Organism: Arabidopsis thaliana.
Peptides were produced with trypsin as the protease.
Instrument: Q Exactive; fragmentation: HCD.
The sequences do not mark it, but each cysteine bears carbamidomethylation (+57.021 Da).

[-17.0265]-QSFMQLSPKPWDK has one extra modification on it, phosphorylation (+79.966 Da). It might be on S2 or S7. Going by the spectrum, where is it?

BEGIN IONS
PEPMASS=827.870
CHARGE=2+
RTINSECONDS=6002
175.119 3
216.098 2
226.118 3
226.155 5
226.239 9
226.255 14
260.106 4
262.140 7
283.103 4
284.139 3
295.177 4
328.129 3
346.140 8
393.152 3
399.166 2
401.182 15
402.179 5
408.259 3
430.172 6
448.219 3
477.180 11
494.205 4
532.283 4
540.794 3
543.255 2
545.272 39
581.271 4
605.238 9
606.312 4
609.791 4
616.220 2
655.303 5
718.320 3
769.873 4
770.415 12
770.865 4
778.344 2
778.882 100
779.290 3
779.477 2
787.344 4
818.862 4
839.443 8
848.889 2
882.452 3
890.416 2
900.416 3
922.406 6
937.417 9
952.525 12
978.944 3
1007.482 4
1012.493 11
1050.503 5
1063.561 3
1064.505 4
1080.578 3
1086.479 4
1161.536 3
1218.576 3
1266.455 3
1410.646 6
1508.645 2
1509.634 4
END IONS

Localized to S7: [-17.0265]-QSFMQLS[+79.9663]PKPWDK. Agreement with b4 at 477.180, b5 at 605.238 and y7 at 937.417 is found for S7 but not for S2.

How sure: 0.99
Fragment assignments:
- 262.14: y2
- 448.22: y3
- 545.27: y4
- 770.42: y6
- 937.42: y7
- 1050.50: y8
- 655.30: y10 2+
- 346.14: b3
- 477.18: b4
- 605.24: b5
- 718.32: b6
- 839.44: y7-H3PO4
- 952.53: y8-H3PO4
- 1080.58: y9-H3PO4
- 1161.54: y9-NH3
- 540.79: y9-H3PO4 2+
- 581.27: y9-NH3 2+
- 606.31: y10-H3PO4 2+
- 328.13: b3-H2O
- 787.34: b7-H3PO4
- 1012.49: b9-H3PO4
- 1410.65: b12-H3PO4
- 778.88: precursor-H3PO4 2+
- 818.86: precursor-H2O 2+
- 226.16: internal PK
- 260.11: internal MQ
- 284.14: internal PW
- 393.15: internal S[+79.9663]PK
- 399.17: internal PWD
- 494.21: internal SFMQ